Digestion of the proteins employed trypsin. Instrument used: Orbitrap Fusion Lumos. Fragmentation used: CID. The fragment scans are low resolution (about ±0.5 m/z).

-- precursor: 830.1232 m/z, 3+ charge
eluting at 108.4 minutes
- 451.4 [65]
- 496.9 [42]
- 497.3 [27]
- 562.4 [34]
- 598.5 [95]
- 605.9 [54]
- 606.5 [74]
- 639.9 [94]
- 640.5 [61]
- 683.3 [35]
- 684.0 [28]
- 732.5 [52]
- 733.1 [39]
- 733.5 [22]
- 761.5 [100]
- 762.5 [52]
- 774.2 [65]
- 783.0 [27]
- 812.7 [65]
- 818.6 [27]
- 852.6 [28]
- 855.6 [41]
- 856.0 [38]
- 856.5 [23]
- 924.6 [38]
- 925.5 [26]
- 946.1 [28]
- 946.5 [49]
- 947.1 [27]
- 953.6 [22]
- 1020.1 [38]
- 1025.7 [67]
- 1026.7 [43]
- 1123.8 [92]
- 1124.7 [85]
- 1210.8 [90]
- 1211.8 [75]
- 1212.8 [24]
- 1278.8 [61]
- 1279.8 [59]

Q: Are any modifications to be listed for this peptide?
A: Yes. To report: a TMTpro tag on the N-terminus and a TMTpro tag on K17.

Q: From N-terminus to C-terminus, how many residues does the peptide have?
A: Length: 17 residues.

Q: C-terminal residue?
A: It is lysine (K).

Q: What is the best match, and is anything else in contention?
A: (+304.21)-TFAEVTGLSPGVTYYFK(+304.21)
Estimated confidence: 0.99

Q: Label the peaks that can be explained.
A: [(451.4, "y1 +K(+304.21)"), (598.5, "y2 +F"), (761.5, "y3 +Y"), (924.6, "y4 +Y"), (1025.7, "y5 +T"), (1124.7, "y6 +V"), (1278.8, "y8 +PG"), (639.9, "y8²⁺"), (852.6, "b5"), (953.6, "b6 +T"), (1123.8, "b8 +GL"), (562.4, "b8²⁺"), (1210.8, "b9 +S"), (605.9, "b9²⁺"), (732.5, "b12²⁺ +PGV"), (783.0, "b13²⁺ +T"), (946.1, "b15²⁺ +YY"), (774.2, "b13-H2O²⁺"), (855.6, "b14-H2O²⁺"), (683.3, "b11²⁺ or y9²⁺"), (762.5, "y3 M+1"), (925.5, "y4 M+1"), (1026.7, "y5 M+1"), (1211.8, "b9 M+1"), (1279.8, "y8 M+1")]

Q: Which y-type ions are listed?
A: y1, y2, y3, y4, y5, y6 and y8.